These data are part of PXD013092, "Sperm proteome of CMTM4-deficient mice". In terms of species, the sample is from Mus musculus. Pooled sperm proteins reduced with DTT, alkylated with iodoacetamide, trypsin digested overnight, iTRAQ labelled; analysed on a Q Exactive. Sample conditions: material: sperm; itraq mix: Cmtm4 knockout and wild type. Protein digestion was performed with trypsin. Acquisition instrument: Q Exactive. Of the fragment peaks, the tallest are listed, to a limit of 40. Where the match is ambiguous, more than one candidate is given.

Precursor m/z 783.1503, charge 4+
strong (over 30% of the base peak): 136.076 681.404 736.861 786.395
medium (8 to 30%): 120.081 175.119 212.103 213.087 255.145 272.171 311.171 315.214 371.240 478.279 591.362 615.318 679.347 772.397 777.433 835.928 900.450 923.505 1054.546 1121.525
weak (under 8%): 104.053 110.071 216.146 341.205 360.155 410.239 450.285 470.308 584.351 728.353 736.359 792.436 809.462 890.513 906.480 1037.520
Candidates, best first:
1) (itraq4)-AVYLGELSHDQDVVEYIMNQPNVVPR [very high, 99%]
Modified residues: an iTRAQ 4-plex tag on the N-terminus
Formula: C136[13C]3H217N36[15N]O43S
Precursor error: -0.1 ppm
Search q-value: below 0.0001
From protein: UDP-glucose:glycoprotein glucosyltransferase 1 (Uggt1, Q6P5E4)
Protein positions: 669-694
Precursor neutral mass: 3128.572 Da
Ions assigned: {"175.119": "y1", "272.171": "y2", "371.240": "y3", "470.308": "y4", "584.351": "y5", "681.404": "y6", "341.205": "y6^2", "809.462": "y7", "923.505": "y8", "1054.546": "y9", "216.146": "b1", "315.214": "b2", "478.279": "b3", "591.362": "b4", "777.433": "b6", "890.513": "b7", "615.318": "b10^2", "679.347": "b11^2", "736.861": "b12^2", "786.395": "b13^2", "835.928": "b14^2", "900.450": "b15^2", "255.145": "y2-NH3", "792.436": "y7-NH3", "906.480": "y8-NH3", "1037.520": "y9-NH3", "728.353": "b12-NH3^2", "450.285": "a3", "212.103": "int(PN)", "311.171": "int(PNV)", "410.239": "int(PNVV)", "104.053": "imm M", "110.071": "imm H", "136.076": "imm Y"}